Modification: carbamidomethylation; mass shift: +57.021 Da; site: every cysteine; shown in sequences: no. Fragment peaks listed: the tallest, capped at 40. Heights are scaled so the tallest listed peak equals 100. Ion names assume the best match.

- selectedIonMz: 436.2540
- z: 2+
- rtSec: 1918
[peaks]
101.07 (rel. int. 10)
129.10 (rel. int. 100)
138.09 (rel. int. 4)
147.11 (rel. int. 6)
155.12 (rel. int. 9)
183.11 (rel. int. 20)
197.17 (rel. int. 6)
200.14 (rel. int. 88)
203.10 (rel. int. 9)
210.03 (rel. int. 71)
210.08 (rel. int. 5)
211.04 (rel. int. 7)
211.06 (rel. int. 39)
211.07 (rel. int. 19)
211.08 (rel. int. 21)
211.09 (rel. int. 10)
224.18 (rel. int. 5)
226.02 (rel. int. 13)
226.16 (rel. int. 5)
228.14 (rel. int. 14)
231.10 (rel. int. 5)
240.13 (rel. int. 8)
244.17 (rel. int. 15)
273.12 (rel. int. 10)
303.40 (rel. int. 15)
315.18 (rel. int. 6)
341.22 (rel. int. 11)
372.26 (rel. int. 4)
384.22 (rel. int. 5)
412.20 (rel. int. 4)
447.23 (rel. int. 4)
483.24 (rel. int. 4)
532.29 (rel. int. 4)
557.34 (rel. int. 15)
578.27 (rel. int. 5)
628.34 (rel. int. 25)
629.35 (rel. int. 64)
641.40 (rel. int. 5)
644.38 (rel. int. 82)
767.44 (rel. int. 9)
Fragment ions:
Imm-Q	101.07
y1-H2O+	129.10
y1+	147.11
a2+	200.14
y2-H2O+	226.16
b2+	228.14
y2+	244.17
int(SGQ)	273.12
y3+	372.26
y5+	557.34
b6+	628.34
y6+	644.38
Best candidate: NLSGQKPK (99%)
Modified residues: none
Error: +1.3 ppm
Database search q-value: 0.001
Source protein: Ferrochelatase, mitochondrial (FeCh, Q9V9S8)
Organism: Drosophila melanogaster

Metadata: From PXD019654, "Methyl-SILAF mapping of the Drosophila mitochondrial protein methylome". In terms of species, the sample is from Drosophila melanogaster. Enzymatic digestion was performed using trypsin. Fragmentation method: HCD.